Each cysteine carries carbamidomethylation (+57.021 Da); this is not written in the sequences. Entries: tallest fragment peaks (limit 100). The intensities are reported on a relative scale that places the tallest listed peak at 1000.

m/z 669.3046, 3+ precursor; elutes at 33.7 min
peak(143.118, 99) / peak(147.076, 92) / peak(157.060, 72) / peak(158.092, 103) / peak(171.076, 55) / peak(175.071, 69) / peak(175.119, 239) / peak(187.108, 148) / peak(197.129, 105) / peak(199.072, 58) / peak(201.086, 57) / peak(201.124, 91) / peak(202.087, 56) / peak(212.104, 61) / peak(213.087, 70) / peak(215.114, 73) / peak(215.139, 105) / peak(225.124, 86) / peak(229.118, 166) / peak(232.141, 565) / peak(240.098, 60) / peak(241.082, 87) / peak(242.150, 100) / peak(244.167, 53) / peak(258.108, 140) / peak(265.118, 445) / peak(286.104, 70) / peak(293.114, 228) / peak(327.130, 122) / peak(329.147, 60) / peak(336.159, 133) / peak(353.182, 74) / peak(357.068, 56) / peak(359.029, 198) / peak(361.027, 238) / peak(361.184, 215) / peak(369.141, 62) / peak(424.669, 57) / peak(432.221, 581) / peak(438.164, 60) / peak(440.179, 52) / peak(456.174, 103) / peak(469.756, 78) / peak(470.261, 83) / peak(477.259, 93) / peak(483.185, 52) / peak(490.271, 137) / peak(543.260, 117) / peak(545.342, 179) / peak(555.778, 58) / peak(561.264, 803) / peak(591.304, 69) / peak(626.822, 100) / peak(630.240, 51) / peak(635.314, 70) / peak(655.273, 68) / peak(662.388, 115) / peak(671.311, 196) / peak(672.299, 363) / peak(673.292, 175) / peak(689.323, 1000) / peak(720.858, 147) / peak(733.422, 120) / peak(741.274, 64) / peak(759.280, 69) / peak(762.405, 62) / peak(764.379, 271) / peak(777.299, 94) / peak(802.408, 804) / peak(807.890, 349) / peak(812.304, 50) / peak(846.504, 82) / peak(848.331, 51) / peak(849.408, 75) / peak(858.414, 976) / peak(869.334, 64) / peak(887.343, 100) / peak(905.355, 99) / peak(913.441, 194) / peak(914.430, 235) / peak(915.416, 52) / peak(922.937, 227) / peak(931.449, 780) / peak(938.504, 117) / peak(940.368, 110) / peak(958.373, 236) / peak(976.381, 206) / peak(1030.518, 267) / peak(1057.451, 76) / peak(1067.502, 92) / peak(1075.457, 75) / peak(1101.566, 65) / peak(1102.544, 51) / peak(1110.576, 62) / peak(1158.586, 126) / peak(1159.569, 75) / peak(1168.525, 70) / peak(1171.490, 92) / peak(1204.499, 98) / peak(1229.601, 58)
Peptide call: SSEGGTEEAGAVEIQEAEGR
Confidence: very strong
Elemental formula: C79H128N24O37
Intensity explained: 55%
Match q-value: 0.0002
Observed mass: 2004.892 Da
Assignments:
175.119	y1
232.141	y2
361.184	y3
432.221	y4
561.264	y5
689.323	y6
802.408	y7
931.449	y8
1030.518	y9
1101.566	y10
1158.586	y11
175.071	b2
848.331	b9
905.355	b10
976.381	b11
1075.457	b12
1204.499	b13
158.092	y1-NH3
215.114	y2-NH3
671.311	y6-H2O
672.299	y6-NH3
336.159	y6-H2O²⁺
913.441	y8-H2O
914.430	y8-NH3
157.060	b2-H2O
286.104	b3-H2O
630.240	b7-H2O
759.280	b8-H2O
887.343	b10-H2O
958.373	b11-H2O
1057.451	b12-H2O
147.076	a2
201.086	int. EA
201.124	int. VE-CO
229.118	int. VE
240.098	int. QE-H2O
242.150	int. IQ
258.108	int. QE
329.147	int. QEA
470.261	int. VEIQ

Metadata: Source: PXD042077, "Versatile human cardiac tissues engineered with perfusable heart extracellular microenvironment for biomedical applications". Source species: Sus scrofa domesticus. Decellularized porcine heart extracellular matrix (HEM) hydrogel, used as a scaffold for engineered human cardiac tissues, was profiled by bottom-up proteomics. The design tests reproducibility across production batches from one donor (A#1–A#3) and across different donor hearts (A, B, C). The sample: material: decellularized heart extracellular matrix hydrogel. The protease used was trypsin. Spectra were recorded on Q Exactive HF using HCD fragmentation.